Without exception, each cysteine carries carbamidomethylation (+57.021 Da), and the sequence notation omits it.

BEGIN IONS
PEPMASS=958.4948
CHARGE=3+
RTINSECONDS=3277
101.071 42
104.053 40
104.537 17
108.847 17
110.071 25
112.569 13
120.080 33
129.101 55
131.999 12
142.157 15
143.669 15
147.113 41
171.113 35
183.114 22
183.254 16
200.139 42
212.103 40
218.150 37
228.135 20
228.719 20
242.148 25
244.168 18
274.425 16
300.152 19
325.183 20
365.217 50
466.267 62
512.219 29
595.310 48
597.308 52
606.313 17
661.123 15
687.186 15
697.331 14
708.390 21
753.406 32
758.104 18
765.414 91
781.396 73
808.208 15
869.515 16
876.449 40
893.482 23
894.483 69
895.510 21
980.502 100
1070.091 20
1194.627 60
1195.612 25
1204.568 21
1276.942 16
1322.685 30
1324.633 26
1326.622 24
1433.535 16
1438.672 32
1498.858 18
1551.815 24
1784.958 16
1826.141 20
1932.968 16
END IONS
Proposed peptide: LGVTCIHIQNGMNLQTLSQGLETFAK - 99%
Mods: only the fixed ones; Chemical formula: C124H205N35O39S2; Monoisotopic mass: 2872.4575 Da; Error: +1.8 ppm; Explained intensity: 68%; Cleavages seen: 17 of 25; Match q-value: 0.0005; Protein match: Magnesium-dependent phosphatase 1 (MDP1, Q86V88); Protein's organism: Homo sapiens; Observed mass: 2872.463 Da
Fragment assignments: imm(Q) 101.071; imm(M) 104.053; imm(H) 110.071; imm(F) 120.080; y1-H2O+ 129.101; y1+ 147.113; b2+ 171.113; y3++ 183.114; y2-H2O+ 200.139; y2+ 218.150; int NL 228.135; int IQ 242.148; y3+ 365.217; y4+ 466.267; y5+ 595.310; b11++ 597.308; y6+ 708.390; a7+ 753.406; y7+ 765.414; b7+ 781.396; y8-NH3+ 876.449; y8+ 893.482; b8+ 894.483; y9+ 980.502; y11+ 1194.627; b22-H2O++ 1195.612; y12+ 1322.685; b12+ 1324.633; b13+ 1438.672

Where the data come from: Sample source (organism): Homo sapiens. Enzymatic digestion was performed using trypsin. The spectra come from LTQ Orbitrap Velos, and fragmentation was by HCD.